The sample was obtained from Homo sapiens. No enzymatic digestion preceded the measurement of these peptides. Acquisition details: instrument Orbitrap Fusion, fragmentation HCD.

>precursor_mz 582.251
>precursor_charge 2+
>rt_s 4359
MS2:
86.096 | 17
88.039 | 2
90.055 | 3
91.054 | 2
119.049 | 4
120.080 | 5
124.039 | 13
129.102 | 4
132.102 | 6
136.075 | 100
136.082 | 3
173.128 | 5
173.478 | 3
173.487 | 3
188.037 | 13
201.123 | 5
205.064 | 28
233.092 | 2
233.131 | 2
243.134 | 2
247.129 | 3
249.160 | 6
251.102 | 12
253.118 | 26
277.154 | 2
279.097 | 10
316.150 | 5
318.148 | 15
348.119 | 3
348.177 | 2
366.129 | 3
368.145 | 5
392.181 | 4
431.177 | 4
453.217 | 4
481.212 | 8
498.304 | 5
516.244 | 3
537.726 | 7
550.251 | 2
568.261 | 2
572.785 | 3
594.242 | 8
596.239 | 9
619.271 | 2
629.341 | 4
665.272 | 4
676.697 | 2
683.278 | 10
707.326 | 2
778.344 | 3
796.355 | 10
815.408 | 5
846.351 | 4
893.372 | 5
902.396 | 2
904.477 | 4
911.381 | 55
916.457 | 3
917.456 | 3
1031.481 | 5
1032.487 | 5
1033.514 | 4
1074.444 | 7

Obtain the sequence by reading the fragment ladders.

With a charge of 2+, the precursor at m/z 582.251 amounts to 1162.487 Da as a neutral molecule.

y series read C-terminus first; origin at water plus a proton (19.018):
y1 90.055: +71.037 = A
y2 253.118: +163.063 = Y
y3 368.145: +115.027 = D
y5 568.261: +200.116 = a gap, perhaps L/I + S, or T + V
y7 846.351: +278.090 = a gap, perhaps D + Y, or F + M, or M + M(+15.99)
Step from the last y ion to MH+: 317.14 = a gap of unknown composition

b series, N-terminal residue first, counted from a proton (1.007):
b2 205.064: +204.057 = a gap, perhaps C + T, or G + M(+15.99)
b3 318.148: +113.084 = L/I
b4 481.212: +163.064 = Y
b5 596.239: +115.027 = D
b7 796.355: +200.116 = a gap, perhaps L/I + S, or T + V
b8 911.381: +115.026 = D
b9 1074.444: +163.063 = Y
End of the b ladder to MH+ - H2O: 71.04 = A

Sequence with mass gaps: [204.057 Da]LYD[200.116 Da]DYA. Leu and Ile weigh the same, so both are written L.

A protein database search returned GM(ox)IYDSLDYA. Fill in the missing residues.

204.057 = GM(ox) (calculated 204.057)
200.116 = SL (calculated 200.116)
The peptide's calculated mass is 1162.485 Da.

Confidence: very strong
Matched peaks: 90.06 is y1; 253.12 is y2; 368.15 is y3; 568.26 is y5; 846.35 is y7; 205.06 is b2; 318.15 is b3; 481.21 is b4; 596.24 is b5; 796.36 is b7; 911.38 is b8; 1074.44 is b9; 550.25 is y5-H2O; 619.27 is b6-CH4SO; 778.34 is b7-H2O; 893.37 is b8-H2O; 453.22 is a4; 173.13 is internal-SL-CO; 201.12 is internal-SL; 249.16 is internal-IY-CO; 251.10 is internal-YD-CO; 277.15 is internal-IY; 279.10 is internal-YD; 316.15 is internal-DSL; 348.12 is internal-YDS-H2O; 366.13 is internal-YDS; 392.18 is internal-IYD; 431.18 is internal-DSLD; 86.10 is immonium L/I; 88.04 is immonium D; 136.08 is immonium Y
Looks chimeric with: RLLDMGETDL, charge 2, m/z 581.79; its peaks: 132.10 is y1; 247.13 is y2; 348.18 is y3; 498.30 is b4; 629.34 is b5; 815.41 is b7; 916.46 is b8; 1031.48 is b9